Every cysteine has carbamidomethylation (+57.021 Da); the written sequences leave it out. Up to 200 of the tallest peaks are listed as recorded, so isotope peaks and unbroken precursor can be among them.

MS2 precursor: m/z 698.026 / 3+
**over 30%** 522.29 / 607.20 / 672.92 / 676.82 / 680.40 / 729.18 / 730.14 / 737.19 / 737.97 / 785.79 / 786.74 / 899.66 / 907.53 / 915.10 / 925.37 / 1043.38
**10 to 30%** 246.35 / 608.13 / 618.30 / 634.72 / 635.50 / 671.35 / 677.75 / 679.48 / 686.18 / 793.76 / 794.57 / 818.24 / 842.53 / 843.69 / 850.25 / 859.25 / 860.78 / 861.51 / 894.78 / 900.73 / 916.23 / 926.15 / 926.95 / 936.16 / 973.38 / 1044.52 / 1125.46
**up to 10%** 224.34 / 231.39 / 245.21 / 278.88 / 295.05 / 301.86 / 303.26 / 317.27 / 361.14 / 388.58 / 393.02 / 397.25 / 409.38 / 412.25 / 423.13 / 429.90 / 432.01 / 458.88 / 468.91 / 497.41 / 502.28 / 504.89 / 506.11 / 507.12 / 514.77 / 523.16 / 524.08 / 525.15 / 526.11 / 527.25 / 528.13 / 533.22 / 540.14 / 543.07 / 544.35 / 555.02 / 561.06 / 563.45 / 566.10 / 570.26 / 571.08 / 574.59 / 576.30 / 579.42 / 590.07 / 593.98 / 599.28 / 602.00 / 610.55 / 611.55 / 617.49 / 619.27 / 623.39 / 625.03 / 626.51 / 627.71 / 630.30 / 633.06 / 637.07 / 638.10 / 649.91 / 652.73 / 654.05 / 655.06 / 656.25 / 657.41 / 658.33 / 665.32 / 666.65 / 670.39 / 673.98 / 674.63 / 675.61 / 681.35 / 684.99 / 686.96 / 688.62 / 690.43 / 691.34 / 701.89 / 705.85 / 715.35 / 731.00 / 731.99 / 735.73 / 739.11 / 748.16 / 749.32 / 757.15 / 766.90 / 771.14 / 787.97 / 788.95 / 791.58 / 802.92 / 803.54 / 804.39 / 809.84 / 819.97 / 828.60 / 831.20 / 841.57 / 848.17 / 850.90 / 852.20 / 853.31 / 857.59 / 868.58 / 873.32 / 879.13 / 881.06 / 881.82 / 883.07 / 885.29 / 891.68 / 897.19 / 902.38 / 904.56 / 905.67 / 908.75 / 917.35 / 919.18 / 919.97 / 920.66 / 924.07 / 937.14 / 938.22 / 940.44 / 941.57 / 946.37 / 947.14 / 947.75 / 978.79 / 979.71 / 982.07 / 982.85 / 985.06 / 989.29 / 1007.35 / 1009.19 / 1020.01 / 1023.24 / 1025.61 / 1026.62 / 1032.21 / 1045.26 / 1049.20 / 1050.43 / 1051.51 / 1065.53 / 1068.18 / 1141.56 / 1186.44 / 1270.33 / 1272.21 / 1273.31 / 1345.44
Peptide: MM(ox)NLIIM(ox)GLPGAGKGTQAEK - 60%; M(ox)M(ox)NLIIMGLPGAGKGTQAEK - 30%; M(ox)MNLIIM(ox)GLPGAGKGTQAEK - 10%
These differ only in where the modification sits.
Neutral mass: 2091.056 Da
Fragment annotation for the leading candidate: y5 at 576.30, y8 at 818.24, y11 at 1043.38, y11++ at 522.29, y13++ at 607.20, y15++ at 737.19, y16++ at 793.76, y18++ at 907.53, b4 at 506.11, b19++ at 973.38, b7-H2O at 861.51, y11 isotope at 1044.52

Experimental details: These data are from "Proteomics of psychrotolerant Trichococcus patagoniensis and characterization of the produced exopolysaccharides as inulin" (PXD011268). The sample was taken from Trichococcus patagoniensis. The proteins underwent trypsin digestion. Recorded with CID fragmentation (instrument: LTQ Orbitrap). Fragment tolerance: 0.5 m/z.